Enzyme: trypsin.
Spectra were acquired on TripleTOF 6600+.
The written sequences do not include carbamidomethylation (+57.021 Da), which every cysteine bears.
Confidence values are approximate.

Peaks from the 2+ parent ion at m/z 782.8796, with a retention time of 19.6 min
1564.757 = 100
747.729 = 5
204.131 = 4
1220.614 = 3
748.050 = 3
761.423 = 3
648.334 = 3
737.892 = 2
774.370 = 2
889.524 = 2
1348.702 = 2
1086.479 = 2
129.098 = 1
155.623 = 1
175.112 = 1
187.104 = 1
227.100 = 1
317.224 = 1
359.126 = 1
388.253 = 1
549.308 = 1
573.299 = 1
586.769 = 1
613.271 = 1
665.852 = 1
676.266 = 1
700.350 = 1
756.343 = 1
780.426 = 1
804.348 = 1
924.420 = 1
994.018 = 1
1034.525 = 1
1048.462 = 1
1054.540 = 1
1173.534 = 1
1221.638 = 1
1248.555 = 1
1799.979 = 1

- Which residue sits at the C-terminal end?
  Residue: lysine (K).

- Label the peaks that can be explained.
  204.131 is y2, 317.224 is y3, 388.253 is y4, 648.334 is y6, 761.423 is y7, 889.524 is y8, 1220.614 is y11, 1348.702 is y12, 804.348 is b7, 1048.462 is b9, 1248.555 is b11, 187.104 is y2-NH3, 774.370 is precursor-NH3^2, 1564.757 is precursor

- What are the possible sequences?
  SEQDDTKLMEALGK
Assignment confidence: near certain
Alternative assignments: -

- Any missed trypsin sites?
  1 left uncut: after K7.

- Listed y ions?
  y2, y3, y4, y6, y7, y8, y11 and y12.